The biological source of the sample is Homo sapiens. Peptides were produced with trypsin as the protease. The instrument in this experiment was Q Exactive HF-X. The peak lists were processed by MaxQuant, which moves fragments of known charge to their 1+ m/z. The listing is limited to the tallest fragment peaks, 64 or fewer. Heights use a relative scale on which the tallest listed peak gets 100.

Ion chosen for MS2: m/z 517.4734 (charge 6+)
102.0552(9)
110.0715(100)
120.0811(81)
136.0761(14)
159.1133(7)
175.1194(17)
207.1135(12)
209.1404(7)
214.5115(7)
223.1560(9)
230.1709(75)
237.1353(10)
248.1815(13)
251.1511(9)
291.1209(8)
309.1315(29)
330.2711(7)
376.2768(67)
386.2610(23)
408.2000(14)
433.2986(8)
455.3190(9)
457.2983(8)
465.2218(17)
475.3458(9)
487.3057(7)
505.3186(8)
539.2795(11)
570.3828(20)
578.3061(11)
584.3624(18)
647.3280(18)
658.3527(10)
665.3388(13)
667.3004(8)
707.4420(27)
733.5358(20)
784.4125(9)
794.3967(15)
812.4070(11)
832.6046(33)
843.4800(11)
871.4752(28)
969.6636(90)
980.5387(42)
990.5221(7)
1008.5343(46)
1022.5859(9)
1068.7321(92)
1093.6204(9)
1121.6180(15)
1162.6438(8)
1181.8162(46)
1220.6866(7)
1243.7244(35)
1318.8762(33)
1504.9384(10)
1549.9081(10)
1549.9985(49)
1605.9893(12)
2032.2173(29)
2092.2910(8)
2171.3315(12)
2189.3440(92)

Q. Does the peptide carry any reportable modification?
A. Yes, the peptide has a TMT 6/10/11-plex tag on K11, a TMT 6/10/11-plex tag on K21 and a TMT 6/10/11-plex tag on K22.

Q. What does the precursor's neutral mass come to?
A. The m/z less the proton mass (1.00728), all multiplied by 6, is 3098.797 Da.

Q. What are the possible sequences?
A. NGHVGISFVPK[TMT6plex]ETGEHLVHVK[TMT6plex]K[TMT6plex] (confidence 99%)

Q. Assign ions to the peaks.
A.
imm. E 102.06
imm. H 110.07
imm. F 120.08
internal-HV-CO 209.14
internal-HL-CO 223.16
whole tag 230.17
internal-HV 237.14
internal-HL 251.15
b3-H2O 291.12
b3 309.13
y1 376.28
b4 408.20
internal-PK[TMT6plex] 455.32
b5 465.22
internal-K[TMT6plex]E 487.31
b6 578.31
internal-PK[TMT6plex]E 584.36
b7-H2O 647.33
b7 665.34
y2 733.54
a8 784.41
b8-H2O 794.40
b8 812.41
y3 832.60
internal-PK[TMT6plex]ETGE 871.48
y4 969.66
a10 980.54
b10-H2O 990.52
b10 1008.53
y5 1068.73
y6 1181.82
y7 1318.88
y9 1504.94
y10 1605.99
y12 2092.29
y13-H2O 2171.33
y13 2189.34

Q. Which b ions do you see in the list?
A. b3, b4, b5, b6, b7, b8 and b10.

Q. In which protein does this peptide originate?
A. Filamin-A (FLNA, P21333), residues 2004 to 2025.